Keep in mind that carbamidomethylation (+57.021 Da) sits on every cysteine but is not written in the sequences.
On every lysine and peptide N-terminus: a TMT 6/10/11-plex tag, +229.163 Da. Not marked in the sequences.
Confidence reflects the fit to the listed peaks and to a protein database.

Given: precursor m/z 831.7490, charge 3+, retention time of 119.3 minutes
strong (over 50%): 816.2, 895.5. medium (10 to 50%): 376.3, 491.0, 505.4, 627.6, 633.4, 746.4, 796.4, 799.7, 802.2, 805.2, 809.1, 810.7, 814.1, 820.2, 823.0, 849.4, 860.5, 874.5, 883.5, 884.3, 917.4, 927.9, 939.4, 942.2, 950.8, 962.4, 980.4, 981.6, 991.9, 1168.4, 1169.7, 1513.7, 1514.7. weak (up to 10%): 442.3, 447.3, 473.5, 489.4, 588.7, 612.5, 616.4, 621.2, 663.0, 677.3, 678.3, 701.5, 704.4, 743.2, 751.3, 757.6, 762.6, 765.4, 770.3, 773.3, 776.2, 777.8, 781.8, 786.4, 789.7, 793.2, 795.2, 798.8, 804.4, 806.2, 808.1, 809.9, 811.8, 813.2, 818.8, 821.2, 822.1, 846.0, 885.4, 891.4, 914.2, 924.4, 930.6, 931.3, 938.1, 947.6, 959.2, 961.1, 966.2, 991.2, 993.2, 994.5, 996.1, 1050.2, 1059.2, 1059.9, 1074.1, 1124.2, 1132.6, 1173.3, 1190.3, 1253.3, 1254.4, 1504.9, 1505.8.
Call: WCSYLGQEMEPHLQEK
Match confidence: 99%
Monoisotopic mass: 2492.2234 Da
Intensity explained: 30%
Cleavages seen: 8 of 15
Protein match: Ubiquitin carboxyl-terminal hydrolase 25 (USP25, Q9UHP3)
Organism: Homo sapiens
Measured neutral mass: 2492.225 Da
Residues whose order the peaks leave open: W1-L5, G6-E8, M9-E10
Assigned peaks:
  376.3 y1
  491.0 y6^2+
  505.4 y2
  627.6 b8^2+
  633.4 y3
  746.4 y4
  777.8 y11^2+
  874.5 b12^2+
  883.5 y5
  884.3 y5 M+1
  939.4 b5
  962.4 y6-H2O
  980.4 y6
  981.6 y6 M+1
  1513.7 b10
  1514.7 b10 M+1

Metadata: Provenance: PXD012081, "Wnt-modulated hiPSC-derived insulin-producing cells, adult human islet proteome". organism=Homo sapiens. The protease here was trypsin. The peptide ions were fragmented by CID; the mass spectrometer was Orbitrap Fusion. Fragments were measured at unit resolution, so match them within 0.5 m/z.